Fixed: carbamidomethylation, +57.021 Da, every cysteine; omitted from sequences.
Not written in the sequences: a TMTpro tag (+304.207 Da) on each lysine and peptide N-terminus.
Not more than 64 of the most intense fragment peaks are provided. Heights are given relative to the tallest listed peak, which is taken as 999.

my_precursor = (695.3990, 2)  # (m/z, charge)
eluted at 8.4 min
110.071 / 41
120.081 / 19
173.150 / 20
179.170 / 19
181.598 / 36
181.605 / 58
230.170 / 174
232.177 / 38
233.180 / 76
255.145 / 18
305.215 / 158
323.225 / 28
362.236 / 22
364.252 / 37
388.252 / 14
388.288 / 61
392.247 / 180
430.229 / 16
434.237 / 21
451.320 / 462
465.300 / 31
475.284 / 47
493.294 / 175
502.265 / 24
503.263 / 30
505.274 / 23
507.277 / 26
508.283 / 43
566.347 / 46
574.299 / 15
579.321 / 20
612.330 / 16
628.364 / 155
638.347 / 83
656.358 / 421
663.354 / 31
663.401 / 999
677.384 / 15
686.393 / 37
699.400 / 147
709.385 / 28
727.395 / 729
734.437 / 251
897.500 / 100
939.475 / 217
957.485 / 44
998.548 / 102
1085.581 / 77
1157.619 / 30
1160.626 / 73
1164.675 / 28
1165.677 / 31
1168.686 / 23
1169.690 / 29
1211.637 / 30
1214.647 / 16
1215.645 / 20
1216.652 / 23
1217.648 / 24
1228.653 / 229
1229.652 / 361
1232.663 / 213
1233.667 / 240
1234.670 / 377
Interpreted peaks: 451.320 [y1 +K]; 566.347 [y2 +D]; 663.401 [y3 +P]; 734.437 [y4 +A]; 897.500 [y5 +Y]; 998.548 [y6 +T]; 392.247 [b1 +S]; 493.294 [b2 +T]; 656.358 [b3 +Y]; 727.395 [b4 +A]; 939.475 [b6 +PD]; 475.284 [b2-H2O]; 638.347 [b3-H2O]; 709.385 [b4-H2O]; 364.252 [a1]; 465.300 [a2]; 628.364 [a3]; 699.400 [a4]; 686.393 [precursor-H2O^2]; 305.215 [intact tag]
Candidate: STYAPDK
Reliability: 0.70

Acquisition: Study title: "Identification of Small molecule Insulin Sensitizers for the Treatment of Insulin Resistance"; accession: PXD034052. Species: Mus musculus. Sample conditions: multiplex: pooled TMTpro-16plex channels of mixed experimental conditions. Digestion was done with trypsin. MS instrument: Orbitrap Eclipse | fragmentation: HCD.